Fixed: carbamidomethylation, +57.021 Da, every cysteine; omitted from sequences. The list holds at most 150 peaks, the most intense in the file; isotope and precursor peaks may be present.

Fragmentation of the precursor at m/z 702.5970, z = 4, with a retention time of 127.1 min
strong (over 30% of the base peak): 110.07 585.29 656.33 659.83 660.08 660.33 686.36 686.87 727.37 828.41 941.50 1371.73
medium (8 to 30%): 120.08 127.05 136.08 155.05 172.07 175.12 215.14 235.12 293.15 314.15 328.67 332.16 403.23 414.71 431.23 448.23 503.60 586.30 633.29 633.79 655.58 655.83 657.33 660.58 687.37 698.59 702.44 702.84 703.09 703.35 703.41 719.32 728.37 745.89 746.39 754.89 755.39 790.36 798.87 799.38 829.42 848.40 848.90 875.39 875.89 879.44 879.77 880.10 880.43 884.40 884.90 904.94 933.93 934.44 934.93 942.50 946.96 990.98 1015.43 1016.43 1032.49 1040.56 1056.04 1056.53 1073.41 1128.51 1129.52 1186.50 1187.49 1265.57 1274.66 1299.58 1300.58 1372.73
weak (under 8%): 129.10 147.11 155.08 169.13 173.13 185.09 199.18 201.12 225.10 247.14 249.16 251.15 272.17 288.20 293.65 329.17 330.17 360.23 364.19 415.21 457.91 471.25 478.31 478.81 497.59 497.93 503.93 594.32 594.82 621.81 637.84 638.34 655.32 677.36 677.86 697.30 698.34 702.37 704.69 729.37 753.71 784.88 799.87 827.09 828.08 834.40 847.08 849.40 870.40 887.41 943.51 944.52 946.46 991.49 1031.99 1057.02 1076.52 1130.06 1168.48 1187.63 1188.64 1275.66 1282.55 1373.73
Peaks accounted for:
- imm(H), 110.07
- imm(F), 120.08
- b2-H2O, 155.05
- int. PG, 155.08
- y1, 175.12
- int. PS, 185.09
- int. TL, 215.14
- int. SH, 225.10
- int. HP, 235.12
- int. FV, 247.14
- int. IH, 251.15
- y2, 288.20
- y4++, 293.15
- y4++ iso1, 293.65
- int. PSF-H2O, 314.15
- y5++, 328.67
- y5++ iso1, 329.17
- int. PSF, 332.16
- int. FVL, 360.23
- y6++, 364.19
- y7++, 414.71
- y7++ iso1, 415.21
- int. PSFV, 431.23
- y3, 448.23
- y12+++, 457.91
- y8++, 471.25
- y13+++, 503.60
- y13+++ iso1, 503.93
- y4, 585.29
- y4 iso1, 586.30
- y10++, 594.32
- y11++, 637.84
- y11++ iso1, 638.34
- y5, 656.33
- y5 iso1, 657.33
- y12-H2O++, 677.36
- y12-H2O++ iso1, 677.86
- y12++, 686.36
- y12++ iso1, 686.87
- y12++ iso2, 687.37
- precursor-NH3++++, 698.34
- precursor-NH3++++ iso1, 698.59
- y6, 727.37
- y6 iso1, 728.37
- y6 iso2, 729.37
- y13-H2O++, 745.89
- y13-H2O++ iso1, 746.39
- y13++, 754.89
- y13++ iso1, 755.39
- y7, 828.41
- y7 iso1, 829.42
- b17-H2O++, 875.39
- b17-H2O++ iso1, 875.89
- b17++, 884.40
- b17++ iso1, 884.90
- b18++, 933.93
- b18++ iso1, 934.44
- b18++ iso2, 934.93
- y8, 941.50
- y8 iso1, 942.50
- y8 iso2, 943.51
- b20-H2O++, 1031.99
- b20-H2O++ iso1, 1032.49
- y9, 1040.56
- b11, 1073.41
- b21++, 1076.52
- b12-H2O, 1168.48
- b12, 1186.50
- b12 iso1, 1187.49
- y10, 1187.63
- y10 iso1, 1188.64
- y11, 1274.66
- y11 iso1, 1275.66
- b13-NH3, 1282.55
- b13, 1299.58
- b13 iso1, 1300.58
- y12, 1371.73
- y12 iso1, 1372.73
- y12 iso2, 1373.73
First choice: GN(deam)PGSHFCGGTLIHPSFVLTAAHCLR
Estimated confidence: very strong, 99%
Elemental formula: C123H187N37O35S2 | Monoisotopic mass: 2806.3432 Da | Matched intensity: 63% | Backbone bonds with an ion: 15 of 25 | Protein: Myeloblastin (PRTN3, P24158) | Organism: Homo sapiens | Precursor neutral mass: 2806.359 Da | Order taken from the database: G1-T11

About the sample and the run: The sample under study is from Homo sapiens. The digest was prepared with trypsin. Frag. method: HCD.